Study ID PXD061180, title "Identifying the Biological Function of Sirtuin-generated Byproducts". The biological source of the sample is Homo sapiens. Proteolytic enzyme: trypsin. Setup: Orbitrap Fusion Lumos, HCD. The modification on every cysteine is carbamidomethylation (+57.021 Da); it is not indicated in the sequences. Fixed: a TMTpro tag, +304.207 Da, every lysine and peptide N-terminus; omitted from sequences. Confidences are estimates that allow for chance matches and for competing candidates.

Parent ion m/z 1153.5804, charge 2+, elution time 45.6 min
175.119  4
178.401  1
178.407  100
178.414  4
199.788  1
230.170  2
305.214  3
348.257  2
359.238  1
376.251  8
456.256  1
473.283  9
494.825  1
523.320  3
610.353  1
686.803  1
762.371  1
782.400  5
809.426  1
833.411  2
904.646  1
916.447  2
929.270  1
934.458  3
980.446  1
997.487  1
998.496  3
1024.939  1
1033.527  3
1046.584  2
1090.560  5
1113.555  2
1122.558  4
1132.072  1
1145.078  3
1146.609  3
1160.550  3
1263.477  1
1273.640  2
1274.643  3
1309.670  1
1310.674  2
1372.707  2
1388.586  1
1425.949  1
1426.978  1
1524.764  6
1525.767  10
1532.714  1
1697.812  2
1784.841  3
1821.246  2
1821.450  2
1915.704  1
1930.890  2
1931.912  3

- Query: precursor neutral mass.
  2305.146 Da, calculated as (m/z − 1.00728) × 2.

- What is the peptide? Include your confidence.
  AFSGDSQYIVTASSDNLAR (0.99)

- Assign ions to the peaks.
  - y14 iso1, 1525.767
- y4, 473.283
- b1, 376.251
- y14, 1524.764
- b5, 782.400
- y1, 175.119
- y9, 934.458
- y10, 1033.527
- tag ion, 305.214
- precursor-NH3^2, 1145.078
- b8, 1160.550
- b2, 523.320
- b9 iso1, 1274.643
- y11, 1146.609
- b10, 1372.707
- y8, 833.411
- b9, 1273.640
- a1, 348.257
- y9-H2O, 916.447
- b7, 997.487
- y4-NH3, 456.256
- y7, 762.371
- y12, 1309.670
- y3, 359.238
- b3, 610.353

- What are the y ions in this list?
  y1, y3, y4, y7, y8, y9, y10, y11, y12 and y14.

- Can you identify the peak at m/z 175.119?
  m/z 175.119 represents y1, namely the last residue (R), charge 1+.

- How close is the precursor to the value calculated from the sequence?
  Error in ppm: -2.1 (calculated m/z 1153.5828).